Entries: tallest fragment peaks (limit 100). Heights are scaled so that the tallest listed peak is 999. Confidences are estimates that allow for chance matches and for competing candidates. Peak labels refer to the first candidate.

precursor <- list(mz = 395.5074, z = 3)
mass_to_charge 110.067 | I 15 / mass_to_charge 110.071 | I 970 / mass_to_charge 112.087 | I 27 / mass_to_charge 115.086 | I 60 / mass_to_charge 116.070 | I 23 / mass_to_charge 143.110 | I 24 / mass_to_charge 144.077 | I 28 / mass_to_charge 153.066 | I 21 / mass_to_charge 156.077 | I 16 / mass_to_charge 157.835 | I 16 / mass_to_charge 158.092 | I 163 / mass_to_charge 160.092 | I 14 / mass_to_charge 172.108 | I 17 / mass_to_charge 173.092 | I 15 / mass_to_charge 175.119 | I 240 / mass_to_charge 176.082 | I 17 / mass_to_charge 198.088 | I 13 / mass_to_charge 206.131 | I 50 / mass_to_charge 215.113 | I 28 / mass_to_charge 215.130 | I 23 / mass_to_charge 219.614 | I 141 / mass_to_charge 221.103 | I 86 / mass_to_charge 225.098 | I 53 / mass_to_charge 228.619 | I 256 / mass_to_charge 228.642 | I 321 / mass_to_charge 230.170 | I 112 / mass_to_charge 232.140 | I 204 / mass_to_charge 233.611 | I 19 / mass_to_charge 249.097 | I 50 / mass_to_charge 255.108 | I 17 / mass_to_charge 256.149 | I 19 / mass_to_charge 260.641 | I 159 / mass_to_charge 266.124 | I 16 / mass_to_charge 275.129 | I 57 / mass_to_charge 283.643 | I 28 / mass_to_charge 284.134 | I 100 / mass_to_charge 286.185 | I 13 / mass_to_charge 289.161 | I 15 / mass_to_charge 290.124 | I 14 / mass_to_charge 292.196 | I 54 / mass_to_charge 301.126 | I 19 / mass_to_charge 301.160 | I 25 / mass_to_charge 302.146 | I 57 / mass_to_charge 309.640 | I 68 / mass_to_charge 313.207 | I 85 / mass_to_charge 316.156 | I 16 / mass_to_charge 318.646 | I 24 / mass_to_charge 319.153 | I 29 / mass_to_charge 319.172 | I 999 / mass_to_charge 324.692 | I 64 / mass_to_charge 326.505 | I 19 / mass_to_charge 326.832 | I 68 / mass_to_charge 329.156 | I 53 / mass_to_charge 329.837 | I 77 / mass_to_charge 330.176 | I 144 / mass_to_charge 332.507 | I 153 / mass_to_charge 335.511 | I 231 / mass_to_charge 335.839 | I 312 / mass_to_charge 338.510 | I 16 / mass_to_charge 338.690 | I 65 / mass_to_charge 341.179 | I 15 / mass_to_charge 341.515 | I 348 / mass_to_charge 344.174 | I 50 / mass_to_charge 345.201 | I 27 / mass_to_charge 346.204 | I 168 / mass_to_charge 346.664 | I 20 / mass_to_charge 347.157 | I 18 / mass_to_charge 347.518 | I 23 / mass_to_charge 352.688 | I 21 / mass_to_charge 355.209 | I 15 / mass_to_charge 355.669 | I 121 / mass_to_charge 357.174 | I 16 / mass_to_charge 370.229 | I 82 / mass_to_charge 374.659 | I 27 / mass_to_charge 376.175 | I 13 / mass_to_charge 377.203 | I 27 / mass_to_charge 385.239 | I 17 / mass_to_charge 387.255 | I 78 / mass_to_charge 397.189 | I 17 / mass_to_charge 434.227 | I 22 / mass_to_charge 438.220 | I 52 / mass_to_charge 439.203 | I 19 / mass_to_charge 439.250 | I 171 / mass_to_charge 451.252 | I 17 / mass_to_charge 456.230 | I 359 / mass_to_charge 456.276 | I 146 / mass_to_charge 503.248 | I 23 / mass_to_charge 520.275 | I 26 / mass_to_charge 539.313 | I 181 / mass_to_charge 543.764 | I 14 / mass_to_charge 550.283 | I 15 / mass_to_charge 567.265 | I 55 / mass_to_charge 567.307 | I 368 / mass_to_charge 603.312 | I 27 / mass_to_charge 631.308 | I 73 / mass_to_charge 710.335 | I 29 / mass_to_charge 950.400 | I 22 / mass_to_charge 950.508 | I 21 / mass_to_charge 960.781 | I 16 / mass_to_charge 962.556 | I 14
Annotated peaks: y1 = 175.12, y2 = 232.14, y3 = 319.17, y3++ = 160.09, y4 = 456.23, y4++ = 228.62, b1 = 377.20, b2 = 434.23, y1-NH3 = 158.09, y2-NH3 = 215.11, y3-H2O = 301.16, y3-NH3 = 302.15, y4-H2O = 438.22, y4-NH3 = 439.20, y4-H2O++ = 219.61, y5-NH3 = 567.27, y5-H2O++ = 283.64, y5-NH3++ = 284.13, y7-H3PO4 = 710.34, y7-H3PO4++ = 355.67, b2-CH4SO = 370.23, b3-H3PO4 = 503.25, b4-H3PO4 = 631.31, int. HS = 225.10, int. QH = 266.12, imm(H) = 110.07, imm(R-NH3) = 112.09, cleaved tag = 230.17
Suggested sequence: (tmt)-M(ox)GS(ph)QHSGR
Assignment confidence: very strong
Other candidates: none in contention
Theoretical neutral mass: 1183.5008 Da; Error: -0.4 ppm; Bond coverage: 6 of 7; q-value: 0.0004; Measured neutral mass: 1183.500 Da; Residues whose order the peaks leave open: S3-Q4

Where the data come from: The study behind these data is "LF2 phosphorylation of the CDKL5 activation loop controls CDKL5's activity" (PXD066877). Organism(s): Chlamydomonas reinhardtii. Digested with trypsin. Fragmentation method: HCD.